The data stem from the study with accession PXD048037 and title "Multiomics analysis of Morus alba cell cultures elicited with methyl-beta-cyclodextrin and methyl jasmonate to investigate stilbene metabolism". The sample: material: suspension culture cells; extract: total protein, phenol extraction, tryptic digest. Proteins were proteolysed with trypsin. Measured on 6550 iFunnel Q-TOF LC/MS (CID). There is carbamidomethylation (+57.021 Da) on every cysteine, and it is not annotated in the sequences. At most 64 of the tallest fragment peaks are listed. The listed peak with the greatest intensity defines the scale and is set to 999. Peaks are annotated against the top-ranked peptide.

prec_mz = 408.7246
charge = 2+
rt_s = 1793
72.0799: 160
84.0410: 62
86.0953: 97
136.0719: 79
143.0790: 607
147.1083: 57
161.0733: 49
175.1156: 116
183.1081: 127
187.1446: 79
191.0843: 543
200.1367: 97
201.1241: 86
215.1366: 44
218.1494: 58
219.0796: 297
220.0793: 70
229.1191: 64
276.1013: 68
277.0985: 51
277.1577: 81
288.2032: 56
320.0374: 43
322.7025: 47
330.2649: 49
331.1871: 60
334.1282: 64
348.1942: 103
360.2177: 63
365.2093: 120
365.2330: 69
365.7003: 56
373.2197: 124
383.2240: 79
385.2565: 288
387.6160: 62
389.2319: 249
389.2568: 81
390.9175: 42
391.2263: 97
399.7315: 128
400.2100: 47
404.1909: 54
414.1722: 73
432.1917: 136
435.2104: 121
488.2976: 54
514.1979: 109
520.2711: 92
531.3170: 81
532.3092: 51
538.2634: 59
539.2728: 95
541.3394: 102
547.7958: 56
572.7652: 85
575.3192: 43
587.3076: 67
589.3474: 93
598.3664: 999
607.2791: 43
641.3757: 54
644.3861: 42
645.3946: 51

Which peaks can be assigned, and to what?
imm V 72.0799; imm L/I 86.0953; a2 191.0843; b2 219.0796; b3 276.1013; y2 288.2032; y7(2+) 365.2093; y3 385.2565; parent-NH3(2+) 400.2100; b5 432.1917; y6 598.3664

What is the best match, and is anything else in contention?
SMGGVPIR
Conf.: 98%

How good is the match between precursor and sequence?
theoretical_mz=408.7235; error=+2.8 ppm.

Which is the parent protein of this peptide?
Polyadenylate-binding protein (L484_007218, W9QTQ3, Morus notabilis), residues 531 to 538.

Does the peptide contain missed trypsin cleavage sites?
No.

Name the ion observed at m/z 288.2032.
Assignment for m/z 288.2032: y2, i.e. the last 2 residues (IR), charge 1+.